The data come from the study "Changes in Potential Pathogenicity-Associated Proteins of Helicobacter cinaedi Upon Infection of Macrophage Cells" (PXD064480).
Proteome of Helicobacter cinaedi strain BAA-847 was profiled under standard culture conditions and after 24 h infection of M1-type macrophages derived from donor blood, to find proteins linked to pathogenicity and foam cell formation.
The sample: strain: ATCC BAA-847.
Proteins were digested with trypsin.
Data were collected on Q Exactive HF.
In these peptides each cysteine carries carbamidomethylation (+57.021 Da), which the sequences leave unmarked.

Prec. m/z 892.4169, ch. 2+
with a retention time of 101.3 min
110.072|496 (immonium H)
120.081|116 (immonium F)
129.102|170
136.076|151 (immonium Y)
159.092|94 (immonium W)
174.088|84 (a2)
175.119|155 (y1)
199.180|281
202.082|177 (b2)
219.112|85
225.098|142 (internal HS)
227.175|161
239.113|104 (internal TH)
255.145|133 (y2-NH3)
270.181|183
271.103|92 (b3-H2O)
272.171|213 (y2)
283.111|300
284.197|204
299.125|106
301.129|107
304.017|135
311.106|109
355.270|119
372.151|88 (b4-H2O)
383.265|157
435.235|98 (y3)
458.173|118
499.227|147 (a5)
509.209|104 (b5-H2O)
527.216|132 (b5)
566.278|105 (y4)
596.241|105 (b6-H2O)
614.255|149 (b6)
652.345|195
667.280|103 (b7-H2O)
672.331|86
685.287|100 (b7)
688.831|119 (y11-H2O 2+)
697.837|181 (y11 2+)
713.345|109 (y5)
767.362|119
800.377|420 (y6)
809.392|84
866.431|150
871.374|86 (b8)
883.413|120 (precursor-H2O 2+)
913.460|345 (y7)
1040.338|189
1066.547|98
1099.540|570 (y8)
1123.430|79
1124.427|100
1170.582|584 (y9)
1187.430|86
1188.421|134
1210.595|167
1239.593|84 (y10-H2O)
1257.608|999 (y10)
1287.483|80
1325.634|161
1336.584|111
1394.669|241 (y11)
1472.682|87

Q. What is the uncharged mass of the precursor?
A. Neutral mass = 2 × (m/z − 1.00728) = 1782.819 Da.

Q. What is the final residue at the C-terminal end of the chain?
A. Arginine (R)

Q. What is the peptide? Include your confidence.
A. NSSTHSAWLSFMYPR
Estimated confidence: 99%